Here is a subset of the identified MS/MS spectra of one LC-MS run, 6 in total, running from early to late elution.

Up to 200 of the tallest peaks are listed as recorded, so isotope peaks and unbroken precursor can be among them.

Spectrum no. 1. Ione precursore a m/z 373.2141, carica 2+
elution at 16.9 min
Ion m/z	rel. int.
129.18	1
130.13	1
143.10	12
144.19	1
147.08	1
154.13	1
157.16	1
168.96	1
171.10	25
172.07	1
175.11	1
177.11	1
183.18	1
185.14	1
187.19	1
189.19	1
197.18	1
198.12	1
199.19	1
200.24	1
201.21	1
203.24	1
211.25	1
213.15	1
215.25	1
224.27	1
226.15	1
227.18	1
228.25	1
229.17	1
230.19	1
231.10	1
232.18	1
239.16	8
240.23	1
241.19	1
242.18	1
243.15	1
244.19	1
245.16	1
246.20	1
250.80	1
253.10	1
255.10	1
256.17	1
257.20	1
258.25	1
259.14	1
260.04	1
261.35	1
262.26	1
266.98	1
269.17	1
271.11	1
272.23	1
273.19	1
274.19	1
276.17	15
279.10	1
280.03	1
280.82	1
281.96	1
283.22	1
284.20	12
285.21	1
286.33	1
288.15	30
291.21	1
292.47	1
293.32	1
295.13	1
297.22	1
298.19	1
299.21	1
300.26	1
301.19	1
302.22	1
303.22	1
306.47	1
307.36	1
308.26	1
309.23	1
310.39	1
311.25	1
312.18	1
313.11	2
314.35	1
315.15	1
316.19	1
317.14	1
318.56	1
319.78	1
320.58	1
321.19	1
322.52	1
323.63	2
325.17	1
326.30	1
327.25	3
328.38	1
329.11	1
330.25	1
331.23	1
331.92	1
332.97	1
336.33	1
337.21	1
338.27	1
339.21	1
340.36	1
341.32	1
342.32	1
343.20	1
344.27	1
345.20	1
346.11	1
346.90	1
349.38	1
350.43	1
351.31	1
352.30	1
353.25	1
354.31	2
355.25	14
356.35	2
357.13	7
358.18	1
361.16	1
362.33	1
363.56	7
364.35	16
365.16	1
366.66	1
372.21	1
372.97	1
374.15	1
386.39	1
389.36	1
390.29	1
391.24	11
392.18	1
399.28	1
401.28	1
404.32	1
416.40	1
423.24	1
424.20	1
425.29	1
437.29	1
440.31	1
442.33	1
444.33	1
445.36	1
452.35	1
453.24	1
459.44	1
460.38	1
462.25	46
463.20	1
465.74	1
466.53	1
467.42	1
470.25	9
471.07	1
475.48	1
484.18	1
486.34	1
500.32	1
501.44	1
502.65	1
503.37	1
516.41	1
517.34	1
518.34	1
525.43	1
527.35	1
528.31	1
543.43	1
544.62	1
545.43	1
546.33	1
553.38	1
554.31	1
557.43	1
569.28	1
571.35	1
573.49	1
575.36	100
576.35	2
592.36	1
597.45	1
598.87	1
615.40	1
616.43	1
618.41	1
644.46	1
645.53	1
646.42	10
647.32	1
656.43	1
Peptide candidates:
* VAIADTR	very strong, 99%
Precursor mass error: +0.9 ppm
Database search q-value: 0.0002
Protein: Protease HtpX homolog (htpX, A0A6C0UMT3)
Precursor neutral mass: 744.414 Da
Ions assigned:
276.17	y2 +TR
391.24	y3 +D
462.25	y4 +A
575.36	y5 +I
288.15	y5 2+
646.42	y6 +A
171.10	b2 +VA
284.20	b3 +I
355.25	b4 +A
470.25	b5 +D
143.10	a2
327.25	a4
364.35	precursor-H2O 2+
356.35	b4 13C
392.18	y3 13C
463.20	y4 13C
471.07	b5 13C
576.35	y5 13C
647.32	y6 13C

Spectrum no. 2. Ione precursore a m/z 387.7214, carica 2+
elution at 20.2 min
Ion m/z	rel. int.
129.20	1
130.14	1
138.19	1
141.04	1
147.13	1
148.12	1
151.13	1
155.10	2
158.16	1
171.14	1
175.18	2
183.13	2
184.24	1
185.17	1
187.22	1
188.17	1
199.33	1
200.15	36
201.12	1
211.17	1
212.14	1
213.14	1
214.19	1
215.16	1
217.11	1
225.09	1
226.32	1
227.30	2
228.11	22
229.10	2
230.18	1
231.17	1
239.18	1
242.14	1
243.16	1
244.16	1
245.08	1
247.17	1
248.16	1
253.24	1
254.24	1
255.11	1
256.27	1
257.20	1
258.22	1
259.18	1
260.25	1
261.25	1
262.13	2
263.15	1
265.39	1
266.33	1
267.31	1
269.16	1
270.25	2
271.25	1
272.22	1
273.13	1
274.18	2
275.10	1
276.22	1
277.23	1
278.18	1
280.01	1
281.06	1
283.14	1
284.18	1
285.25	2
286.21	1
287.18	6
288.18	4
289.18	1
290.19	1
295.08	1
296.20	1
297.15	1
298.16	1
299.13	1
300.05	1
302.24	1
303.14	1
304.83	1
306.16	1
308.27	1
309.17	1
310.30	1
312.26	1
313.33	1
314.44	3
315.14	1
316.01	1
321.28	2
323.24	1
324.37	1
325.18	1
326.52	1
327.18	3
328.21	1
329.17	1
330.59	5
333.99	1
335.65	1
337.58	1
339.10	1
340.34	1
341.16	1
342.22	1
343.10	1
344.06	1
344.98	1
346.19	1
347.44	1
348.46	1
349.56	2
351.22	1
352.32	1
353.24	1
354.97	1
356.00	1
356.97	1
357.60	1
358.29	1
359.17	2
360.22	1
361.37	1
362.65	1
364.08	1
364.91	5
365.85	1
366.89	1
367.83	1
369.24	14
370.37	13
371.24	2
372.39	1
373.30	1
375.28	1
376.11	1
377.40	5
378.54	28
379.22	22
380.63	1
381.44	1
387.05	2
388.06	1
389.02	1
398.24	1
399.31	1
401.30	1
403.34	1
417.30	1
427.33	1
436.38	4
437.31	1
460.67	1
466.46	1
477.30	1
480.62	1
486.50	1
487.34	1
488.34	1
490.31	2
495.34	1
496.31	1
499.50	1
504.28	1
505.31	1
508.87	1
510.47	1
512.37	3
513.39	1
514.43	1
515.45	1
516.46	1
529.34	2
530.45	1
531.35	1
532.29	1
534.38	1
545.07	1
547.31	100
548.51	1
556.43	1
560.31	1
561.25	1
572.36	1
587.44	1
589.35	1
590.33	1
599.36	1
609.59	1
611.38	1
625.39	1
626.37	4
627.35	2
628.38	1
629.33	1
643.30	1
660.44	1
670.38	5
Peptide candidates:
* NIGITEK	strong, 95%
Precursor mass error: -0.1 ppm
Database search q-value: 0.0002
Protein: Archaemetzincin (amzA, A0A6C0UPD5)
Precursor neutral mass: 773.428 Da
Ions assigned:
377.40	y3 +TEK
547.31	y5 +GI
274.18	y5 2+
228.11	b2 +NI
200.15	a2
378.54	precursor-H2O 2+

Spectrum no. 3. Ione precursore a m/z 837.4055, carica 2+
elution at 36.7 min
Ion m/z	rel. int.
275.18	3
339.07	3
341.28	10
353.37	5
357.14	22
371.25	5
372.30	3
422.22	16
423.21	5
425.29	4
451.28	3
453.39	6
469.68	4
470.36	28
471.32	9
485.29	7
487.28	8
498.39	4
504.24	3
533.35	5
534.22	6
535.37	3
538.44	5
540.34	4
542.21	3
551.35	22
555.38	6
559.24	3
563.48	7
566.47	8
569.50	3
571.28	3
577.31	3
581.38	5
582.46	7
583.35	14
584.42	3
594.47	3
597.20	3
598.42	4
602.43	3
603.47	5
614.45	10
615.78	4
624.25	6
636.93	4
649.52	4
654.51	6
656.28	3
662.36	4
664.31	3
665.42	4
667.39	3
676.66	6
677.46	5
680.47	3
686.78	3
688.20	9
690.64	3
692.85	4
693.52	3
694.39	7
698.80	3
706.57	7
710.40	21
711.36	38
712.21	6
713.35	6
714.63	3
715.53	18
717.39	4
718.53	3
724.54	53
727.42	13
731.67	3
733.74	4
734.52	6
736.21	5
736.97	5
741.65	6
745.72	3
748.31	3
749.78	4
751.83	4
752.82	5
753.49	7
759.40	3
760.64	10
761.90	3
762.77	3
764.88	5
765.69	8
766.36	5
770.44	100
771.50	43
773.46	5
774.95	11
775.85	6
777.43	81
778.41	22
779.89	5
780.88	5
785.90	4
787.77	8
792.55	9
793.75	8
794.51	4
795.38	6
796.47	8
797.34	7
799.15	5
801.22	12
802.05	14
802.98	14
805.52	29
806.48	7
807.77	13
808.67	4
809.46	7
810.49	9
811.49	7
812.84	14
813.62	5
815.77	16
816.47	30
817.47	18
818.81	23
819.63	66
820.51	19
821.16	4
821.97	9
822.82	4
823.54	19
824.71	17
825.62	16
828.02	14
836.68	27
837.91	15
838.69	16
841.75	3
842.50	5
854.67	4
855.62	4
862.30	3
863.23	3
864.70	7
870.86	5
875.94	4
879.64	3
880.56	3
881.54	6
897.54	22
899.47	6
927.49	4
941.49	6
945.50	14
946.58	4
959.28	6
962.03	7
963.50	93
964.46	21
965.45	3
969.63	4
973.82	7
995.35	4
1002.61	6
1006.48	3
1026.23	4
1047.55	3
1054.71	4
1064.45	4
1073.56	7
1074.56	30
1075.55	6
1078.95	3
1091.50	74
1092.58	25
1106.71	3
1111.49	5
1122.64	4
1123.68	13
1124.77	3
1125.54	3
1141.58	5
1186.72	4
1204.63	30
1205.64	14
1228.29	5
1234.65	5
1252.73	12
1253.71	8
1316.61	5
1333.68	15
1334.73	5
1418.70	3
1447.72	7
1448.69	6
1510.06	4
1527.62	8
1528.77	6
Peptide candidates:
* LINELQEGPEEM[Oxidation]QK	very strong, 99%
Precursor mass error: -0.8 ppm
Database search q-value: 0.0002
Protein: Elongation factor 2 (fusA, A0A558GC71)
Precursor neutral mass: 1672.796 Da
Ions assigned:
275.18	y2 +QK
422.22	y3 +M[Oxidation]
551.35	y4 +E
777.43	y6 +PE
963.50	y8 +EG
1091.50	y9 +Q
1204.63	y10 +L
1333.68	y11 +E
1447.72	y12 +N
724.54	y12 2+
341.28	b3 +LIN
470.36	b4 +E
583.35	b5 +L
711.36	b6 +Q
897.54	b8 +EG
1123.68	b10 +PE
1252.73	b11 +E
533.35	y4-H2O
662.36	y5-H2O
759.40	y6-H2O
816.47	y7-H2O
945.50	y8-H2O
1073.56	y9-H2O
1074.56	y9-NH3
1316.61	y11-NH3
453.39	b4-NH3
566.47	b5-NH3
693.52	b6-H2O
694.39	b6-NH3
823.54	b7-NH3
880.56	b8-NH3
1234.65	b11-H2O
555.38	a5
423.21	y3 13C
471.32	b4 13C
584.42	b5 13C
712.21	b6 13C
778.41	y6 13C
817.47	y7-H2O 13C
946.58	y8-H2O 13C
964.46	y8 13C
1075.55	y9-NH3 13C
1092.58	y9 13C
1124.77	b10 13C
1205.64	y10 13C
1253.71	b11 13C
1334.73	y11 13C
1448.69	y12 13C

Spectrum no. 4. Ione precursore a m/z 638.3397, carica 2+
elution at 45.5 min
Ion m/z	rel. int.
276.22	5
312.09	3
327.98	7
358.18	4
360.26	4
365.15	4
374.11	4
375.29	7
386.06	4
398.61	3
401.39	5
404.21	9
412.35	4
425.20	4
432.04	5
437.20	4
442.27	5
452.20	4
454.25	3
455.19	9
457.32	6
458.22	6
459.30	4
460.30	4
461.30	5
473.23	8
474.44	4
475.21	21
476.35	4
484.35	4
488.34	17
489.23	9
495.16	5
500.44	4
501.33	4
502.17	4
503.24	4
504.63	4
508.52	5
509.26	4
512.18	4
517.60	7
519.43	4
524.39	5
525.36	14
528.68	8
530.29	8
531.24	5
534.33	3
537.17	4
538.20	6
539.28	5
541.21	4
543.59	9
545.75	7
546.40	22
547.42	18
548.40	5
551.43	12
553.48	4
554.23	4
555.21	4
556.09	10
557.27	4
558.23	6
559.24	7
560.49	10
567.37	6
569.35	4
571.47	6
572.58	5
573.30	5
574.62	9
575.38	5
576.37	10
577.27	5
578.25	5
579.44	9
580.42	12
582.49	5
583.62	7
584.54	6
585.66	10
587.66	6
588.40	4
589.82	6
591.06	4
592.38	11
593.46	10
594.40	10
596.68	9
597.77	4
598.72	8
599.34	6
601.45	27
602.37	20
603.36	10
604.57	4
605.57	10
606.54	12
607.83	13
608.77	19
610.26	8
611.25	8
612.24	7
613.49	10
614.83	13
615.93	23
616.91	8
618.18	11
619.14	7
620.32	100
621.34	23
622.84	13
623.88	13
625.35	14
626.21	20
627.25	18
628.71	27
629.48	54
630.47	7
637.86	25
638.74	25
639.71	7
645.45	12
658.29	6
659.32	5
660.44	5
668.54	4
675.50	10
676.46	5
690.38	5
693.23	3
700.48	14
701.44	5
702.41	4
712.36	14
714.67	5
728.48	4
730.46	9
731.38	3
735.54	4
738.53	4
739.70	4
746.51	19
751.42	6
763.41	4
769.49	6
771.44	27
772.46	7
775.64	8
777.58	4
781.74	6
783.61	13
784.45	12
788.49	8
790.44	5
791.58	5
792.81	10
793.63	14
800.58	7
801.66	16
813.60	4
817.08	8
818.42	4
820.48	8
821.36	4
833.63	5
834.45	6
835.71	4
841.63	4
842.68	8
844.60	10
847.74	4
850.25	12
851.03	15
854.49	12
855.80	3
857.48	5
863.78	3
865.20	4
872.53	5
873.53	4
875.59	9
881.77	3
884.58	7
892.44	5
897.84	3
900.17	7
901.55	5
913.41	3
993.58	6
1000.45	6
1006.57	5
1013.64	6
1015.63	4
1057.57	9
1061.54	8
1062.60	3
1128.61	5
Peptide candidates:
* GVLMETVAAQTR	very strong, 99%
Precursor mass error: -0.3 ppm
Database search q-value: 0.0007
Protein: Archaeosortase A (artA, D4GUZ4)
Precursor neutral mass: 1274.665 Da
Ions assigned:
276.22	y2 +TR
404.21	y3 +Q
475.21	y4 +A
546.40	y5 +A
645.45	y6 +V
746.51	y7 +T
875.59	y8 +E
1006.57	y9 +M
560.49	y10 2+ +L
401.39	b4
530.29	b5 +E
730.46	b7 +TV
801.66	b8 +A
872.53	b9 +A
712.36	b7-H2O
854.49	b9-H2O
629.48	precursor-H2O 2+
476.35	y4 13C
731.38	b7 13C

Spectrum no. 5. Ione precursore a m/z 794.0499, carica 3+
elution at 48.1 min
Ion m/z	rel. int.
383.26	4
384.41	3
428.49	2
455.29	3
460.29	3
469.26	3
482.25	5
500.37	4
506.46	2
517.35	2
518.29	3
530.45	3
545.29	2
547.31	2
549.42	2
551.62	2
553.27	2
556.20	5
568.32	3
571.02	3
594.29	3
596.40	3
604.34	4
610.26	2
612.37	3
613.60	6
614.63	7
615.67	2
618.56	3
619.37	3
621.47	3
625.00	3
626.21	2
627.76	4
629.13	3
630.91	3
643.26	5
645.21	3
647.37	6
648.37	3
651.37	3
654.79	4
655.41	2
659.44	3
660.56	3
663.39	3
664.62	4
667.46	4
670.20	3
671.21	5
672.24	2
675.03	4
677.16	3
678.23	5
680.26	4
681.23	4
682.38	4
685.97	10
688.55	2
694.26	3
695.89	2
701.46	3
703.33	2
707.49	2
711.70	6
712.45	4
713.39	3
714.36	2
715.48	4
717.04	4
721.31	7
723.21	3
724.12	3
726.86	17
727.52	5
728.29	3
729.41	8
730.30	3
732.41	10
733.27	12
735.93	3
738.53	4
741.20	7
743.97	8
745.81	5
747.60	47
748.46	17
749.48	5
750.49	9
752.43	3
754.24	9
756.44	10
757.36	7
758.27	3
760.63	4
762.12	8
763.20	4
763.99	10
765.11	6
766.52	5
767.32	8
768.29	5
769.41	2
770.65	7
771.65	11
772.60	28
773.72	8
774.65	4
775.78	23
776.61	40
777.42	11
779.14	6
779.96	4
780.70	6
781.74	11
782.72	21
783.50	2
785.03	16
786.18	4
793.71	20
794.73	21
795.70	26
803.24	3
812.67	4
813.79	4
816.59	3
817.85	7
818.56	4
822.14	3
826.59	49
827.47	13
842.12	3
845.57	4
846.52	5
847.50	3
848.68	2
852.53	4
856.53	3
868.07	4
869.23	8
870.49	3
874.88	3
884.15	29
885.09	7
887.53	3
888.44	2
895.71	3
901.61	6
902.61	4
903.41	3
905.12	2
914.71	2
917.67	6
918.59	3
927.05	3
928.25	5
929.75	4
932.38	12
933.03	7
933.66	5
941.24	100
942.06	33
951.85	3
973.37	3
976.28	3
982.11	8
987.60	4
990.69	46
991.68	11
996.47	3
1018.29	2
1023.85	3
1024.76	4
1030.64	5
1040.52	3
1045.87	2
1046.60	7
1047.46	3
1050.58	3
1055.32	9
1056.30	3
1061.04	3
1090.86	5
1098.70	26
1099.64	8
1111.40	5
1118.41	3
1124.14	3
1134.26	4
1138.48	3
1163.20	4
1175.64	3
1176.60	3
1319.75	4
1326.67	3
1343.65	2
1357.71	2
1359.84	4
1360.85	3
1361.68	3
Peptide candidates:
* LASEVNDGTPAVDALADHGVDTGR	very strong, 99%
Precursor mass error: -1.0 ppm
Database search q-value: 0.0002
Protein: DUF7119 domain-containing protein (JK351_17270, A0A8T5CFI5)
Precursor neutral mass: 2379.128 Da
Ions assigned:
547.31	y5
604.34	y6 +G
1040.52	y10
747.60	y15 2+
826.59	y17 2+ +GT
884.15	y18 2+ +D
941.24	y19 2+ +N
990.69	y20 2+ +V
1098.70	y22 2+ +SE
756.44	y23 3+ +A
500.37	b5
729.41	b7 +ND
1055.32	y21 2+ or b11
730.30	b7 13C

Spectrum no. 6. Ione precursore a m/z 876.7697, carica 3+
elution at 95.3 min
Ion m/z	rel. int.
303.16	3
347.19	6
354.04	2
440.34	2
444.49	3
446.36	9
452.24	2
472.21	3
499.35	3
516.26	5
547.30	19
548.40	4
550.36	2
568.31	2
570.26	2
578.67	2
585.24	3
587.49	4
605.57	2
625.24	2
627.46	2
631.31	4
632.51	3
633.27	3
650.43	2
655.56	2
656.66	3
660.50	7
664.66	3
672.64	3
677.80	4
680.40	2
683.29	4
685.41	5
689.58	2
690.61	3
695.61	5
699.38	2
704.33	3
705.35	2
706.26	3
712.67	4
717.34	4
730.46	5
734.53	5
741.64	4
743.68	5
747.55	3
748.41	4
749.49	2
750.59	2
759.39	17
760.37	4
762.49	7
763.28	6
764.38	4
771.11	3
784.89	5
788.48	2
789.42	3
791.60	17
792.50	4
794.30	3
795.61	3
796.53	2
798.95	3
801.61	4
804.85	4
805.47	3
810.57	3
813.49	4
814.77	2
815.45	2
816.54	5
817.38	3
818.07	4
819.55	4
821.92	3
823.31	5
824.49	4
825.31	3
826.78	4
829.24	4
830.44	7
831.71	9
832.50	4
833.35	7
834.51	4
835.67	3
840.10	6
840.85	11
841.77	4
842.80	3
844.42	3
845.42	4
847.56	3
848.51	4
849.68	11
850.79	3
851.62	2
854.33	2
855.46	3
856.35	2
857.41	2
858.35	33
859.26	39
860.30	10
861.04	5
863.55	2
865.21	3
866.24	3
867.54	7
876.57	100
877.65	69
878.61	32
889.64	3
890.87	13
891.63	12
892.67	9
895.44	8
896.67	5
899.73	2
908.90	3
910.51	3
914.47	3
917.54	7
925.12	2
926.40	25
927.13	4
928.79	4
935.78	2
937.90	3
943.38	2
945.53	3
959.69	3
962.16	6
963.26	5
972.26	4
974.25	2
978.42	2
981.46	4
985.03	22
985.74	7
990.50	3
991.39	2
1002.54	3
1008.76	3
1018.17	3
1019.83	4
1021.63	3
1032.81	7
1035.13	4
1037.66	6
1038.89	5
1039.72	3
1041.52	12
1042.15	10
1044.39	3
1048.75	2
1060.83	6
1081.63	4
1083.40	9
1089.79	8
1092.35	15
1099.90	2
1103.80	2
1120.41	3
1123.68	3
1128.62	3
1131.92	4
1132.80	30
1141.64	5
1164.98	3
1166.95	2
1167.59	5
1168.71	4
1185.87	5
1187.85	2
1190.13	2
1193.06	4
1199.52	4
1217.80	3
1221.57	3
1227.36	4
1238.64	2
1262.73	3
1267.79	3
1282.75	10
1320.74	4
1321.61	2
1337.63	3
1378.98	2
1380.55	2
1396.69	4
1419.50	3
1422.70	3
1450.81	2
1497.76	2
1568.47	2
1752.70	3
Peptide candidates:
* FADVTDLEFESGSVATTVVLTVDGR	very strong, 99%
Precursor mass error: -3.6 ppm
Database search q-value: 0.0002
Precursor neutral mass: 2627.287 Da
Ions assigned:
347.19	y3 +DGR
446.36	y4 +V
547.30	y5 +T
660.50	y6 +L
759.39	y7 +V
858.35	y8 +V
959.69	y9 +T
990.50	y19 2+
762.49	b7
1167.59	b10 +EFE
1497.76	b14
784.89	b15 2+ +A
985.03	b19 2+
1041.52	b20 2+ +L
1092.35	b21 2+ +T
1141.64	b22 2+ +V
516.26	b5-H2O
631.31	b6-H2O
926.40	b18-H2O 2+
1132.80	b22-H2O 2+
548.40	y5 13C
760.37	y7 13C
1168.71	b10 13C

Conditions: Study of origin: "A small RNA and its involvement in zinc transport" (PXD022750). The sample was obtained from Haloferax volcanii. Experimental condition: strain: H66; genotype: wild type; material: cells; extract: cytosolic fraction; medium: Hv-Ca medium with uracil; time: exponential phase (OD650 0.6-0.74). Proteins were proteolysed with trypsin. Fragmentation: CID; instrument: LTQ Orbitrap Velos. MS2 resolution: low (0.5 m/z tolerance).